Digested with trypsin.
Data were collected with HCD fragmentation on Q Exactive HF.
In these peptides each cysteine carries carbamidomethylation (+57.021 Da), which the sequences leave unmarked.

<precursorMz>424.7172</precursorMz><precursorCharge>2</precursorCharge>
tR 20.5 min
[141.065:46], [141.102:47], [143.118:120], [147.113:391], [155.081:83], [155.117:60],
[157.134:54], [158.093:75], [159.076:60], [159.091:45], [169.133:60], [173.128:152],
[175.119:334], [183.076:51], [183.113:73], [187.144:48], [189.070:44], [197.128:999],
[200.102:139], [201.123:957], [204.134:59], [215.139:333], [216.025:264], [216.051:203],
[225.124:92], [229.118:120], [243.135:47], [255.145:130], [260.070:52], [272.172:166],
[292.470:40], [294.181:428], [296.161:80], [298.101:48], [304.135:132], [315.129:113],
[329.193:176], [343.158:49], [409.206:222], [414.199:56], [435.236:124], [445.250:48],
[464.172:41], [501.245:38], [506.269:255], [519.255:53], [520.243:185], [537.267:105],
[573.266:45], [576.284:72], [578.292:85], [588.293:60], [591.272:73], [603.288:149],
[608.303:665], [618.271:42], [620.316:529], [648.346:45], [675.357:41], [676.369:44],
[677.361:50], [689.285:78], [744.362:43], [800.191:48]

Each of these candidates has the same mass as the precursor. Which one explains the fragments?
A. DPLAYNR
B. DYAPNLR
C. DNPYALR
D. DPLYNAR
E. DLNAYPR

Result: E, DLNAYPR.

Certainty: very strong, 99%
Labelled peaks:
158.09	y1-NH3
175.12	y1
201.12	a2
229.12	b2
255.15	y2-NH3
272.17	y2
343.16	b3
414.20	b4
435.24	y3
506.27	y4
603.29	y5-NH3
620.32	y5